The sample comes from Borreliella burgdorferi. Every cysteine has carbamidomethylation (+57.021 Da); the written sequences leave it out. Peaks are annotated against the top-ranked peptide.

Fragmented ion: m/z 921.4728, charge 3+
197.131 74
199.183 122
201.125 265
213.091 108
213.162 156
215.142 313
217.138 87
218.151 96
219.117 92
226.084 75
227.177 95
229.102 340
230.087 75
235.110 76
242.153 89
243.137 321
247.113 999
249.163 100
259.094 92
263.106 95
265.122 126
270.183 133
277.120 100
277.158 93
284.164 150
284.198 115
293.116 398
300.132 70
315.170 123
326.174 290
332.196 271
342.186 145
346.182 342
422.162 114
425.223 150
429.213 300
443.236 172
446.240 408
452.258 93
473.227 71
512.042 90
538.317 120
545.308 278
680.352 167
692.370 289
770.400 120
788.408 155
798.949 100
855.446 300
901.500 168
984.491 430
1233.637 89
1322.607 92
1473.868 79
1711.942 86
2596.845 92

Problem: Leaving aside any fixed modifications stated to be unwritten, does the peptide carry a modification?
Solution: Yes, this peptide has oxidation on M2.

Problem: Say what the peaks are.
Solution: 197.131 internal-VP | 201.125 y2-NH3 | 215.142 internal-LT | 218.151 y2 | 219.117 a2 | 229.102 b2-H2O | 243.137 internal-EI | 247.113 b2 | 249.163 internal-IY-CO | 259.094 internal-EE | 265.122 internal-YE-CO | 277.158 internal-IY | 293.116 internal-YE | 300.132 internal-NNA | 315.170 y3-NH3 | 332.196 y3 | 342.186 internal-PML | 346.182 b3 | 422.162 internal-YEE | 425.223 b4-H2O | 429.213 y4-NH3 | 443.236 b4 | 446.240 y4 | 473.227 internal-EIET | 545.308 y5 | 692.370 y6 | 770.400 b7-H2O | 788.408 b7 | 855.446 y7 | 901.500 b8 | 984.491 y8

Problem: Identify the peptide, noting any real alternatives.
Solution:
* VM[+15.9949]VPMLTIYEEIETIEYFVNNAK (confidence 0.99)

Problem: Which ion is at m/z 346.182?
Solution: The ion observed at m/z 346.182 is b3. It represents the first 3 residues (VMV), charge 1+.

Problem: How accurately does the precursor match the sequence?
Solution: The computed m/z is 921.4604; the error is therefore +13.4 ppm.